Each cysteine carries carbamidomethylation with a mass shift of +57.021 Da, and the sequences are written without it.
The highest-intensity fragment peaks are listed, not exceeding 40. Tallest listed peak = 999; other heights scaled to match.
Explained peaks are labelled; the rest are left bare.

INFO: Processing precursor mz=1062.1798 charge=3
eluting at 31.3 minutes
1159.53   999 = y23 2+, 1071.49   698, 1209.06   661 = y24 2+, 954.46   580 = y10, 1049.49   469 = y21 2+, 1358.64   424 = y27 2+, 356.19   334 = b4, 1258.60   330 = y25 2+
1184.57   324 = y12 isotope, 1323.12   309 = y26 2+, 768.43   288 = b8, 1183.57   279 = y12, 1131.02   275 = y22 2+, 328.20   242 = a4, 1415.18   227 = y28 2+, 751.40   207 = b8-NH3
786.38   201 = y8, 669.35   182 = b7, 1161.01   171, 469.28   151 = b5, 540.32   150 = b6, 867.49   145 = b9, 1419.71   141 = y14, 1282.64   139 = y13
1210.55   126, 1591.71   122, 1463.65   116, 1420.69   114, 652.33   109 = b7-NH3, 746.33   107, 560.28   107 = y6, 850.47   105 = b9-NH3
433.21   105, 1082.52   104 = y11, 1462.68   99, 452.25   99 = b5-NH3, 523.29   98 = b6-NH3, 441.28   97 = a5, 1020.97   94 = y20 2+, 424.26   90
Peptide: GANILAEVVGYGANSDAYHVTQPAPEGEGAAR 0.99
Mods: none
Calculated mass: 3183.5221 Da
Bond coverage: 16 of 31
Neutral mass: 3183.518 Da
Order not shown by the fragments: G1-I4, A13-Y18, P23-A24, P25-E26, G27-R32

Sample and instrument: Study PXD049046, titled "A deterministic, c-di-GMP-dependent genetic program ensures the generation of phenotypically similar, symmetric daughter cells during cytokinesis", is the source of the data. Species of origin: Myxococcus xanthus. Conditions of this sample: material: cells; treatment: biotin 100 µM and cephalexin 35 µg/ml; time: 4 h; medium: 1% CTT liquid medium; extract: streptavidin enrichment of biotinylated proteins, on-bead tryptic digest. The peptides result from digestion with trypsin. Fragmentation: HCD; instrument: Orbitrap Exploris 480.